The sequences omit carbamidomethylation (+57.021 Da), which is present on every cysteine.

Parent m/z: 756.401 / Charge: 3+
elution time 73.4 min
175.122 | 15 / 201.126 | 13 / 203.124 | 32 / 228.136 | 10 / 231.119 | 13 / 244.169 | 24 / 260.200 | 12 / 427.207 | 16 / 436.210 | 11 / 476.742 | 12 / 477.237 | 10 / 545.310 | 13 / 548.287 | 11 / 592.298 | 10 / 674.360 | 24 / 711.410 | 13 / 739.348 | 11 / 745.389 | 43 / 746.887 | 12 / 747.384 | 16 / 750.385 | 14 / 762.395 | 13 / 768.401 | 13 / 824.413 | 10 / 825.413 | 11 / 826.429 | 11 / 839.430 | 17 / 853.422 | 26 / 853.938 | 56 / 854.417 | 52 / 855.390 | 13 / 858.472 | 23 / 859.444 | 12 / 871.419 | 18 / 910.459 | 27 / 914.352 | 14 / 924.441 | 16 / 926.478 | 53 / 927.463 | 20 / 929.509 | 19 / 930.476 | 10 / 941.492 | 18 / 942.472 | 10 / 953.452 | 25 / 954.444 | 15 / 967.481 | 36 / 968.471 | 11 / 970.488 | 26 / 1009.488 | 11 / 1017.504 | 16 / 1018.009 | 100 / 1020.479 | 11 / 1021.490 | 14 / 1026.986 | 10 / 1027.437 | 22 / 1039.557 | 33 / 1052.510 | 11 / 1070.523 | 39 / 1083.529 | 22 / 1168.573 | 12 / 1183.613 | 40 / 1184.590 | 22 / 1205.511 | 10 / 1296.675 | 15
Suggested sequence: LQSVKSLGGNDELSATFLEMK
Confidence: low
Neutral mass: 2266.181 Da
Identified fragments:
750.385: b15++
768.401: y6
839.430: y7
926.478: y8
1039.557: y9
1052.510: b20-NH3++
1168.573: y10

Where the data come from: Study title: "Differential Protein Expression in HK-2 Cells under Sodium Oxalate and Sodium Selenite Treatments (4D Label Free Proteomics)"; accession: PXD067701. Sample origin: Homo sapiens. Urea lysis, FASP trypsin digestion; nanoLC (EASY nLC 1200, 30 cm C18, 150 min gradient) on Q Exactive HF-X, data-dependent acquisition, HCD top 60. The sample: strain: HK-2; material: cells; treatment: sodium oxalate. Proteolysis: trypsin. The spectra were recorded with HCD fragmentation.